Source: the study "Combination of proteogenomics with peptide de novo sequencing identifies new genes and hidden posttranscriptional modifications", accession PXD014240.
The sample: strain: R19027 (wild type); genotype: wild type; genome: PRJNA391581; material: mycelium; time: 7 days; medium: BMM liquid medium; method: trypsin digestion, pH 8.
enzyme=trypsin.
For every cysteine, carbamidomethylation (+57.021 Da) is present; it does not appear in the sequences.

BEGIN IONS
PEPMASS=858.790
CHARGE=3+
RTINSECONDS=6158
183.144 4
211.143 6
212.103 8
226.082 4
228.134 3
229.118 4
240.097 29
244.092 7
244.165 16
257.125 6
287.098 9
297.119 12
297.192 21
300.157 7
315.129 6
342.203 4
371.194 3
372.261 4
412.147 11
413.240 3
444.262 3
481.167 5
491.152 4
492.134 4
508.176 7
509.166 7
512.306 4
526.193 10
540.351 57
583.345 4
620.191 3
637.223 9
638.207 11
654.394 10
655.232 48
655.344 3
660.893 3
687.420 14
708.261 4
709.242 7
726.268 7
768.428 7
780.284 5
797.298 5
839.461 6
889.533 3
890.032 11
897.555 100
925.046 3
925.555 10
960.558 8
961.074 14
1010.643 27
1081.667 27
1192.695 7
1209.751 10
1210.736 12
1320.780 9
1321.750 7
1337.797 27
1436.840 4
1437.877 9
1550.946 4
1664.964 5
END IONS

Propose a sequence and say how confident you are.
1. [-17.0265]-QQGDNEAALDLVQQALPLFPAKPK (firm)

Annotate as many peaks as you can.
y2 244.165
y3 372.261
y5 540.351
y6 687.420
y8 897.555
y9 1010.643
y10 1081.667
y11 1209.751
y12 1337.797
y13 1436.840
y15 1664.964
y16^2+ 889.533
y17^2+ 925.046
y18^2+ 960.558
b2 240.097
b3 297.119
b4 412.147
b5 526.193
b6 655.232
b7 726.268
b8 797.298
y11-NH3 1192.695
y12-NH3 1320.780
y12-NH3^2+ 660.893
b5-H2O 508.176
b5-NH3 509.166
b6-H2O 637.223
b6-NH3 638.207
b7-H2O 708.261
b7-NH3 709.242
b8-NH3 780.284
a2 212.103
int(LP) 211.143
int(NE-H2O) 226.082
int(VQ) 228.134
int(LD) 229.118
int(NE) 244.092
int(QQ) 257.125
int(GDN) 287.098
int(PAK) 297.192
int(ALD) 300.157
int(NEA) 315.129
int(LDL) 342.203
int(AALD) 371.194
int(ALDL) 413.240
int(FPAK) 444.262
int(PLFPAK) 654.394

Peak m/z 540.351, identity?
m/z 540.351 is labelled y5, which refers to the last 5 residues (PAKPK), charge 1+.